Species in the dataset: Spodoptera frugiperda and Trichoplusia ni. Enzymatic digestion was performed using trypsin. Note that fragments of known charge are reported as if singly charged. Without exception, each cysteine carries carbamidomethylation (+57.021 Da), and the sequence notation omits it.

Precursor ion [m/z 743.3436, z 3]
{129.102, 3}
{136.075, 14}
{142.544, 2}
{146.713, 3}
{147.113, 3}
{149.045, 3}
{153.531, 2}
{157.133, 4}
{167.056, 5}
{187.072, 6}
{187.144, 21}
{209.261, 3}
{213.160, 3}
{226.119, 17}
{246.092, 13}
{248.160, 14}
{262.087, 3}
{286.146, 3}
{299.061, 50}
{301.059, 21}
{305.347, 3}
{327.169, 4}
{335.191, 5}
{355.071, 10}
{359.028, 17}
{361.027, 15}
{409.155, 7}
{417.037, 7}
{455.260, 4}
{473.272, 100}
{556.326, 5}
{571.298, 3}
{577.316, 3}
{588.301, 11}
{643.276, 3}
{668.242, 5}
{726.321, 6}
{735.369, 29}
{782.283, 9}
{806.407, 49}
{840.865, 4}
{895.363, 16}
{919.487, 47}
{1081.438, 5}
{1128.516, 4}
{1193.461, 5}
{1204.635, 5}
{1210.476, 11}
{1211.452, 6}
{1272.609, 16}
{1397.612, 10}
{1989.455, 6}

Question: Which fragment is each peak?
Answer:
* 129.102 = y1-H2O
* 136.075 = imm Y
* 147.113 = y1
* 187.072 = int. EG
* 213.160 = int. VL
* 226.119 = int. PQ
* 248.160 = y2
* 262.087 = b2
* 327.169 = int. PQT
* 455.260 = y4-H2O
* 473.272 = y4
* 588.301 = y5
* 668.242 = b5
* 735.369 = y6
* 782.283 = b6
* 806.407 = y7
* 895.363 = b7
* 919.487 = y8
* 1081.438 = b9
* 1193.461 = b10-NH3
* 1204.635 = y11
* 1210.476 = b10

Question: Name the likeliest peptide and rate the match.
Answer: TCYNENIEGEVLAFDPQTK
Reliability: high, 99%
Could also be: n/a

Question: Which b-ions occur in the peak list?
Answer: b2, b5, b6, b7, b9 and b10.